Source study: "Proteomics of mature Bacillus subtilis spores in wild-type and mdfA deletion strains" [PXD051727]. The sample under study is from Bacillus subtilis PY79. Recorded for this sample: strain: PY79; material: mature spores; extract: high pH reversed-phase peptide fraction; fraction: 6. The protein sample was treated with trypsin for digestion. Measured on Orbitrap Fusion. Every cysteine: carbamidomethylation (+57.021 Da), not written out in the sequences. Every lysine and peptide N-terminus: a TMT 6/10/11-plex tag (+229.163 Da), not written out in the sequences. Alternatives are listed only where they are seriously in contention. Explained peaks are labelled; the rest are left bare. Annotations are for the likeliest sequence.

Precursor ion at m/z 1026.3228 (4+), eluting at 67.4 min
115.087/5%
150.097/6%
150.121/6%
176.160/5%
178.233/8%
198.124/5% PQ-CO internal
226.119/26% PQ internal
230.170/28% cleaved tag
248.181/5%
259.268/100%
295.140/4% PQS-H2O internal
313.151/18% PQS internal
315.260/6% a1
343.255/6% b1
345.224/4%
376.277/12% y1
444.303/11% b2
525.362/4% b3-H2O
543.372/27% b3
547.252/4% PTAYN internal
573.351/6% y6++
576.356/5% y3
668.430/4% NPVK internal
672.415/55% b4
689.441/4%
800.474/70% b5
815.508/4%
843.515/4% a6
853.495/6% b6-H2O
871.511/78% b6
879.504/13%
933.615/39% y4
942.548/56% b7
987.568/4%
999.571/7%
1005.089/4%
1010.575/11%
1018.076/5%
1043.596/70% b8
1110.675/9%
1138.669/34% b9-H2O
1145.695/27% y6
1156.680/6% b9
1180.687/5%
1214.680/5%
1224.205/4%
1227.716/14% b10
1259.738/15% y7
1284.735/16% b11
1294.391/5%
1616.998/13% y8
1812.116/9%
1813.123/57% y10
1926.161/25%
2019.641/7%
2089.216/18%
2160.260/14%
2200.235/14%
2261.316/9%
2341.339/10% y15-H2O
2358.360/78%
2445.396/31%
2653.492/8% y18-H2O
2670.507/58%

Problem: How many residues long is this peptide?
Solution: Number of residues: 30.

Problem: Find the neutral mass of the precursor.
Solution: M = (m/z − 1.00728) × 4 = 4101.262 Da.

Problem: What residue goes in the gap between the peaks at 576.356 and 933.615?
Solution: Delta = 357.259; match: lysine (K) with a TMT 6/10/11-plex tag (residue mass 357.258).

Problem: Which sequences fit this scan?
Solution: {"LTVEQAATLAGM(ox)PQSPTAYNPVKNPDKAEK": 0.99}